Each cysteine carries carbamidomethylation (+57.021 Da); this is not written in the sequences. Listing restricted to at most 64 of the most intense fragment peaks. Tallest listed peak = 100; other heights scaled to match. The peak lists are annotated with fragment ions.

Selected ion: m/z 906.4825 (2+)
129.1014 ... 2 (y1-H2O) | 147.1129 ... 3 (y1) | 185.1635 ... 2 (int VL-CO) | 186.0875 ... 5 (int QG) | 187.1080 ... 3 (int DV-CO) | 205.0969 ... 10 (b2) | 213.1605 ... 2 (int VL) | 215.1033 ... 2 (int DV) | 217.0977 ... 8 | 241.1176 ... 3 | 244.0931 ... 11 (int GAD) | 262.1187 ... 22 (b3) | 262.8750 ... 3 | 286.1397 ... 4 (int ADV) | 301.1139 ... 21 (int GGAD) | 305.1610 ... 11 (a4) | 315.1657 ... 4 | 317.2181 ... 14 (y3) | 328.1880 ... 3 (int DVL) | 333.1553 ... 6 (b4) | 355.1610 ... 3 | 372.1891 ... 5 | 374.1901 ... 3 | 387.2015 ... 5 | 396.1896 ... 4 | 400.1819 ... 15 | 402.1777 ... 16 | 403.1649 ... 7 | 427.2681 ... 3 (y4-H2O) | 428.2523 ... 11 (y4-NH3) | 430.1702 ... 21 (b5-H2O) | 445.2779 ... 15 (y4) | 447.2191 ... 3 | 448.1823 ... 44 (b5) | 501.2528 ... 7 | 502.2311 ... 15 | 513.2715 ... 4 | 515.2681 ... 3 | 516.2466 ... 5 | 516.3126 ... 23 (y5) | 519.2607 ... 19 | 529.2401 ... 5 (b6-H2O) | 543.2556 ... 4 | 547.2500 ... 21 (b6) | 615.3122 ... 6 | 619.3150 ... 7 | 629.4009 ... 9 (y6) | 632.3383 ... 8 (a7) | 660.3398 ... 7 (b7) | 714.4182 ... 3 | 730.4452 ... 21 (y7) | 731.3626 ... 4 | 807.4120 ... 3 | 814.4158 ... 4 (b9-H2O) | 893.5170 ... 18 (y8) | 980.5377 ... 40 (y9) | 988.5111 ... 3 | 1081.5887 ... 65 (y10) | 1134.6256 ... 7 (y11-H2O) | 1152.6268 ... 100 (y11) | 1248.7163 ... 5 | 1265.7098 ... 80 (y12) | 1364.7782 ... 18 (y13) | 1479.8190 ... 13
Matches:
- FGGADVLATSYTLAQGIK (confidence 0.99)
Mods: none
Calculated mass: 1810.9465 Da
Explained intensity: 78%
Backbone bonds with an ion: 15 of 17
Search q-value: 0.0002
Protein match: Electron transfer flavoprotein small subunit (ANACAC_01351, B0MCQ9)
Location: 113-130

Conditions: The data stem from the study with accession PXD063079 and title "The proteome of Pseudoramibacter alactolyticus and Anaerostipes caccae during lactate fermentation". Species listed for the study: Anaerostipes caccae and Pseudoramibacter alactolyticus. Conditions of this sample: material: cells; time: mid-exponential phase. Digestion protease: trypsin. Instrument: Q Exactive, HCD.